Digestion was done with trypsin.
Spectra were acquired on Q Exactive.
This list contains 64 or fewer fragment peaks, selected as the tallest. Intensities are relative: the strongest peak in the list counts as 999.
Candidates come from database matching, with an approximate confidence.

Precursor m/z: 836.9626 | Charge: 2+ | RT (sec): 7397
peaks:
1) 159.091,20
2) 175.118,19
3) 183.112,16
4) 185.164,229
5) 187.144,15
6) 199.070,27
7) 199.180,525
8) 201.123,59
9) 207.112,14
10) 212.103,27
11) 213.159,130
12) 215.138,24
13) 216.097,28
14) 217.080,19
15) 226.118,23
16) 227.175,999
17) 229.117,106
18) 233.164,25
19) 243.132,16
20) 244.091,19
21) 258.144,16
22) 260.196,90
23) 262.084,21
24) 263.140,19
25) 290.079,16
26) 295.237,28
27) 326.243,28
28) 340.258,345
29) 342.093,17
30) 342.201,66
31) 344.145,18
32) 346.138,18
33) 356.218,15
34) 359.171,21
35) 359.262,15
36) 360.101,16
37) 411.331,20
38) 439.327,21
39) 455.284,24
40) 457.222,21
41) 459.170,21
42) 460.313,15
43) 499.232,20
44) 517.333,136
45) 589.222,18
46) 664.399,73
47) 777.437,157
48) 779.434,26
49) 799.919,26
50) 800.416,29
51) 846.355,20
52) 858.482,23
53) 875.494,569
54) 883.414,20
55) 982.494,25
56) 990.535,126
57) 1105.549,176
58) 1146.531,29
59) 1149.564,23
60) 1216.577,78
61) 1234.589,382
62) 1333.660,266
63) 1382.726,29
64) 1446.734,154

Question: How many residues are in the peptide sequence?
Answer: Number of residues: 15.

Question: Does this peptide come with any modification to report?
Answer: The answer is no.

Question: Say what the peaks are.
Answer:
260.196,y2
359.262,y3
460.313,y4
517.333,y5
664.399,y6
875.494,y8
1105.549,y10
1234.589,y11
1333.660,y12
1446.734,y13
227.175,b2
340.258,b3
439.327,b4
1216.577,y11-H2O
199.180,a2
411.331,a4
183.112,int TV-H2O
185.164,int LV-CO
201.123,int TV
212.103,int PN
213.159,int LV
229.117,int VE
258.144,int GTV
326.243,int LLV
342.093,int EDD-H2O
342.201,int LVE
344.145,int VED
359.171,int PNF
360.101,int EDD
455.284,int LLVE
459.170,int VEDD

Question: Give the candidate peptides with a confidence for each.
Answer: ILLVEDDPNFGTVLK
Assignment confidence: secure, 99%